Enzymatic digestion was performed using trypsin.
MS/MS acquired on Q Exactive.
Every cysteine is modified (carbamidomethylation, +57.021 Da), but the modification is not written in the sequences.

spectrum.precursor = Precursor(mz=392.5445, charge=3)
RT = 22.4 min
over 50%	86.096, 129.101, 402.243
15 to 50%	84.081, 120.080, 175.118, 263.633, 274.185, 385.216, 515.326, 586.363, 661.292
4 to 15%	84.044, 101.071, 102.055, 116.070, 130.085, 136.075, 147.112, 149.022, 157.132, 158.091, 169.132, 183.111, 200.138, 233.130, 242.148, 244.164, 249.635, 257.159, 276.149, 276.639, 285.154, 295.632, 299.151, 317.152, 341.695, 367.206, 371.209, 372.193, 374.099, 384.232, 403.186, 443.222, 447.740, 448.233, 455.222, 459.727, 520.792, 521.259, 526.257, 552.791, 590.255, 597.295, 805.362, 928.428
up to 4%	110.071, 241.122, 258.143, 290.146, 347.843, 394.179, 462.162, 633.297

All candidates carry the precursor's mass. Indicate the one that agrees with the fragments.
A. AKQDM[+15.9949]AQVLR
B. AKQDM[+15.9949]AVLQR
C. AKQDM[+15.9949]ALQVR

C

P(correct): 0.99
Peaks accounted for: 402.243 is y3; 86.096 is immonium L/I; 515.326 is y4; 84.081 is immonium K-17; 175.118 is y1; 274.185 is y2; 586.363 is y5; 385.216 is y3-17; 661.292 is b6; 101.071 is immonium Q; 158.091 is y1-17; 84.044 is immonium Q-17; 443.222 is b4; 200.138 is b2; 384.232 is y3-18; 597.295 is b6-64; 183.111 is b2-17; 590.255 is b5; 526.257 is b5-64; 367.206 is y6(2+); 295.632 is b5(2+); 371.209 is prec-64(3+); 257.159 is y2-17; 520.792 is y9-64(2+); 552.791 is y9(2+); 242.148 is internal LQ; 462.162 is internal QDM[+15.9949]A; 633.297 is a6